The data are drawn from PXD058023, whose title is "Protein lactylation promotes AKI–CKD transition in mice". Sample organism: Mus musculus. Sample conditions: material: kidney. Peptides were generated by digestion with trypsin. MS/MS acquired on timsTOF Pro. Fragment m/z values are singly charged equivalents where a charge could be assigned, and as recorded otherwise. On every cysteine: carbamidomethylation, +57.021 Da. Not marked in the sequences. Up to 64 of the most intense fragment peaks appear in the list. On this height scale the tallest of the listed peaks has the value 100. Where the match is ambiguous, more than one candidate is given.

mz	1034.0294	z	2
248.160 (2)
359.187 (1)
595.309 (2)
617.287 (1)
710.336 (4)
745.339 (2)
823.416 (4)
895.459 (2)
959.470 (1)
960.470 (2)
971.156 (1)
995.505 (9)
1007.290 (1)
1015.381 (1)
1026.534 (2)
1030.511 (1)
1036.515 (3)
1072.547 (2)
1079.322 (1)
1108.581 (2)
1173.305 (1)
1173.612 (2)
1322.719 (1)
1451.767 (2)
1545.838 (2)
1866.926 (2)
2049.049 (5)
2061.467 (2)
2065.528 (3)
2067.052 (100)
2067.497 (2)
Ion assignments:
y(2) +TK 248.16
y(5) +EFA 595.31
y(6) +D 710.34
y(7) +L 823.42
y(9) +TA 995.51
y(10) +I 1108.58
y(11) +K(hib) 1322.72
y(12) +E 1451.77
y(16) 1866.93
b(4) 359.19
b(7) +QEE 745.34
b(8) +K(hib) 959.47
b(9) +I 1072.55
b(10) +T 1173.61
parent 2067.05
Interpretation: SLSAQEEK(hib)ITALDEFATK (good)
Modified residues: hydroxyisobutyrylation on K8
Molecular formula: C90H147N21O34
Theoretical neutral mass: 2066.0419 Da
Error: +1.1 ppm
Share of listed intensity explained: 82%
Bonds covered: 11 of 17
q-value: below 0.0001
Protein match: Spectrin alpha chain, non-erythrocytic 1 (Sptan1, P16546)
Position in protein: 515-532
Residues whose order the peaks leave open: S1-L2, S3-A4, Q5-E6, E14-A16, T17-K18